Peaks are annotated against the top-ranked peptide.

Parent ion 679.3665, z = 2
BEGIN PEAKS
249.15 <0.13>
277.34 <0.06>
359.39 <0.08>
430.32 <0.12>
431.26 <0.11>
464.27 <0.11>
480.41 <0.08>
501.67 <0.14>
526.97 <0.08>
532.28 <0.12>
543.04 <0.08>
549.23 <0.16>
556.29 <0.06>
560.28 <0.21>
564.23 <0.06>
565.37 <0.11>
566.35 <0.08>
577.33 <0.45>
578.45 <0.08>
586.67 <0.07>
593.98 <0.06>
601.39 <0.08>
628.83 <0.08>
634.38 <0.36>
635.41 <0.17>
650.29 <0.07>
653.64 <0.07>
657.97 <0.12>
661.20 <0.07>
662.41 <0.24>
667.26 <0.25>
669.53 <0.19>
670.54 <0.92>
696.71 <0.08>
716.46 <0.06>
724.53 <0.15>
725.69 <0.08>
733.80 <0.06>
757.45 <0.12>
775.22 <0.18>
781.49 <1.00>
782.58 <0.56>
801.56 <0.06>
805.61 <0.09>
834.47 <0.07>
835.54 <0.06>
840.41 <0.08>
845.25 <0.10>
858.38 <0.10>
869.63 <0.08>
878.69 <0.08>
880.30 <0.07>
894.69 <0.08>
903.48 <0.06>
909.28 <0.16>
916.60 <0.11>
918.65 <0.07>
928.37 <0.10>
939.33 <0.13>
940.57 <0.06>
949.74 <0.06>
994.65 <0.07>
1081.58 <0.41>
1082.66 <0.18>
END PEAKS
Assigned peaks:
m/z 249.15: a2
m/z 277.34: b2
m/z 359.39: y3
m/z 430.32: y4
m/z 560.28: b5-NH3
m/z 577.33: b5 or y5
m/z 634.38: y6
m/z 635.41: y6 M+1
m/z 670.54: prec-H2O++
m/z 724.53: b6
m/z 725.69: b6 M+1
m/z 781.49: y7
m/z 782.58: y7 M+1
m/z 928.37: b8
m/z 994.65: y9
m/z 1081.58: y10
m/z 1082.66: y10 M+1
Suggested sequence: IYSNVFGFAALR
P(correct): 99%
Theoretical neutral mass: 1356.7190 Da | Intensity explained: 52% | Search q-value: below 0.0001 | Order not fixed by the main ion series: I1-Y2, N4-V5, G7-F8, A10-R12

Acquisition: Organisms in this study: Bathymodiolus thermophilus and Bathymodiolus azoricus. The sample: material: gill tissue. Enzymatic digestion was performed using trypsin. Fragment m/z values are accurate only to about 0.5.